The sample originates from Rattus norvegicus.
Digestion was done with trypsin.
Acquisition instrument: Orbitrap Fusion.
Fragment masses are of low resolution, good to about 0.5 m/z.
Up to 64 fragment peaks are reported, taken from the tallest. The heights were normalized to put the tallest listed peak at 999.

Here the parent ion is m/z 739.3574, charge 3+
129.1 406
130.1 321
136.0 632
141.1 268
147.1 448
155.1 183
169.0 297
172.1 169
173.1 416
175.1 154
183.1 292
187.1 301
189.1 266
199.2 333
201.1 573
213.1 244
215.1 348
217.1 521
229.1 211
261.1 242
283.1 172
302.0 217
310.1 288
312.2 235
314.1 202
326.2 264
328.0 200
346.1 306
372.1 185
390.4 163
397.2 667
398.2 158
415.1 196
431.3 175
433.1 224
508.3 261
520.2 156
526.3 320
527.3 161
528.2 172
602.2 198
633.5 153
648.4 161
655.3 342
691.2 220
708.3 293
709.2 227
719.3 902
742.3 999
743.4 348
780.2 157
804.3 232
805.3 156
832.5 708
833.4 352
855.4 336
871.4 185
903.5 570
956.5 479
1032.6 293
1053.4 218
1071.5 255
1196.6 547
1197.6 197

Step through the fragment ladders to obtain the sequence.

Precursor m/z 739.3574 at 3+ works out to 2215.050 Da neutral mass.

y ladder (C-terminus first), start = water + proton (19.018):
y1 147.1: +128.1 = K/Q
y2 310.1: +163.0 = Y
y3 397.2: +87.1 = S
y4 526.3: +129.1 = E
y5 655.3: +129.0 = E
y6 742.3: +87.0 = S
y7 855.4: +113.1 = L/I
y8 956.5: +101.1 = T
y9 1071.5: +115.0 = D
Taking the last y ion from MH+ leaves 1144.6 = a gap (residues unknown)

In the b series, reading runs from the N-terminus and begins at a proton (1.007):
b 648.4: +647.4 = a gap (residues unknown)
b 719.3: +70.9 = A
b 832.5: +113.2 = L/I
b 903.5: +71.0 = A
b 1032.6: +129.1 = E

b 1032.6 plus y 1071.5 differs from the neutral mass plus two protons by 113.0 = L/I

Together the steps give [gap 647.4]ALAELDTLSEESY(K/Q), with each open stretch written as its mass. L stands for leucine or isoleucine, which have the same mass.

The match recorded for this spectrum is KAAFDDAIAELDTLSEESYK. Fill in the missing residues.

KAAFDD weighs 647.291, for the gap of 647.4.
Peptide mass: 2215.053 Da (calculated).

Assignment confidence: very high, 99%
Labelled peaks:
147.1: y_1
310.1: y_2
397.2: y_3
199.2: y_3^2
526.3: y_4
655.3: y_5
742.3: y_6
855.4: y_7
956.5: y_8
1071.5: y_9
648.4: b_6
719.3: b_7
832.5: b_8
903.5: b_9
1032.6: b_10
129.1: y_1-H2O
1053.4: y_9-H2O
183.1: b_2-NH3
172.1: a_2
136.0: Imm-Y
398.2: y_3+i
743.4: y_6+i
833.4: b_8+i